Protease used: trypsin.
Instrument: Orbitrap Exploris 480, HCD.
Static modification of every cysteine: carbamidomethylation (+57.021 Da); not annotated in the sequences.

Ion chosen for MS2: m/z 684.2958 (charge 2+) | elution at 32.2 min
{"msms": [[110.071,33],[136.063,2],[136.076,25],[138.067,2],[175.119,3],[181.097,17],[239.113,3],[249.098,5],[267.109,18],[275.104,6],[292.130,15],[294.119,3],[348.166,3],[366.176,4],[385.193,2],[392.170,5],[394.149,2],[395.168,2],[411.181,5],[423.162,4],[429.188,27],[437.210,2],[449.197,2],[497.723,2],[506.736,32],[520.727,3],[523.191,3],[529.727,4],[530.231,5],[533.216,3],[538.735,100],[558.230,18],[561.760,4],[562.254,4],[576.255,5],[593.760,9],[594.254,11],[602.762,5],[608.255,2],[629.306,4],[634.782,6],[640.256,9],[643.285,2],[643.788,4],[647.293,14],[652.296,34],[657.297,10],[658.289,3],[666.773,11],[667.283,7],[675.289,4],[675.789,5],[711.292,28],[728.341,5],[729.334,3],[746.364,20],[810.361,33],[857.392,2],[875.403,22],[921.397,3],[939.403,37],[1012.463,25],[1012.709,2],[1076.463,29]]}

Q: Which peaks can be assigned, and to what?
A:
175.119  y1
392.170  y3
640.256  y5
711.292  y6
810.361  y7
939.403  y8
1076.463  y9
538.735  y9 2+
602.762  y10 2+
292.130  b2
429.188  b3
558.230  b4
657.297  b5
728.341  b6
576.255  y5-CH4SO
647.293  y6-CH4SO
746.364  y7-CH4SO
875.403  y8-CH4SO
921.397  y8-H2O
1012.463  y9-CH4SO
506.736  y9-CH4SO 2+
529.727  y9-H2O 2+
593.760  y10-H2O 2+
594.254  y10-NH3 2+
275.104  b2-NH3
411.181  b3-H2O
629.306  a5
652.296  p-CH4SO 2+
675.289  p-H2O 2+
675.789  p-NH3 2+
239.113  int. HE-CO
249.098  int. HE-H2O
267.109  int. HE
348.166  int. HEV-H2O
366.176  int. HEV
395.168  int. QHE
110.071  imm(H)
136.076  imm(Y)
530.231  y9-H2O 2+ M+1

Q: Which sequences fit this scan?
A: YQHEVATM(ox)GCR (confident, 99%)